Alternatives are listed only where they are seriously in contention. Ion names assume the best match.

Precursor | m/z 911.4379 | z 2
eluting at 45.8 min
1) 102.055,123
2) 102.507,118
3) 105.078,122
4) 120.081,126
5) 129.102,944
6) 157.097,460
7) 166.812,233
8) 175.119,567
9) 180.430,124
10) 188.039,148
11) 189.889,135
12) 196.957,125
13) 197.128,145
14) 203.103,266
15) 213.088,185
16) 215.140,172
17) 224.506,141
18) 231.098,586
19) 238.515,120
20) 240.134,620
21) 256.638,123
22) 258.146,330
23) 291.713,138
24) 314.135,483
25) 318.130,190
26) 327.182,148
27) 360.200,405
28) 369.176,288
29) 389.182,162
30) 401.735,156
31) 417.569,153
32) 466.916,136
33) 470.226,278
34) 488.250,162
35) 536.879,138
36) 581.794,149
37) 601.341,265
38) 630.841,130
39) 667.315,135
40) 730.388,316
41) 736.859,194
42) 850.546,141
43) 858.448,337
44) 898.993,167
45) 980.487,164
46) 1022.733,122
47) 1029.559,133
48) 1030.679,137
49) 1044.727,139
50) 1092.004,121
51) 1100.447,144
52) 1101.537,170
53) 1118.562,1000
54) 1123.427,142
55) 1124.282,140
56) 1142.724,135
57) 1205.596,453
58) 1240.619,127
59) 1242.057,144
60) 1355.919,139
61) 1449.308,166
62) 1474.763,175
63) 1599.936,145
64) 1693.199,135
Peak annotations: 102.055 -> Imm-E | 129.102 -> a1 | 157.097 -> b1 | 175.119 -> y1 | 203.103 -> TE-CO internal | 213.088 -> TE-H2O internal | 231.098 -> TE internal | 240.134 -> b2-H2O | 258.146 -> b2 | 314.135 -> ESP internal | 318.130 -> TES internal | 360.200 -> y3 | 369.176 -> b3-H2O | 389.182 -> PYQ internal | 470.226 -> b4-H2O | 601.341 -> y5 | 730.388 -> y6 | 858.448 -> y7 | 1101.537 -> y9-NH3 | 1118.562 -> y9 | 1205.596 -> y10
Likeliest peptide: [+43.0058]-ITETESPYQELQGQR
Probability: 99%
Modifications: carbamylation on the N-terminus
Molecular formula: C76H120N22O30
Theoretical neutral mass: 1820.8541 Da
Mass error: +3.9 ppm
Backbone bonds with an ion: 9 of 14
Neutral mass: 1820.861 Da
Residues whose order the peaks leave open: E3-E5, P7-Y8, L11-Q12, G13-Q14

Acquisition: The sample comes from Homo sapiens. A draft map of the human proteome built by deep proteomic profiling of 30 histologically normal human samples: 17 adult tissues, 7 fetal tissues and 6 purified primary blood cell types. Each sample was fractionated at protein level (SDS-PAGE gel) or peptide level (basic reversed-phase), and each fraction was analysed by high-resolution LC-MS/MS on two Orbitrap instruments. Recorded for this sample: clinical group: histologically normal; time: adult; material: monocytes; extract: basic reversed-phase peptide fractionation; method: basic reversed-phase fractionation, LTQ Orbitrap Velos; fraction: 22. The protease used was trypsin. The data were collected using HCD fragmentation.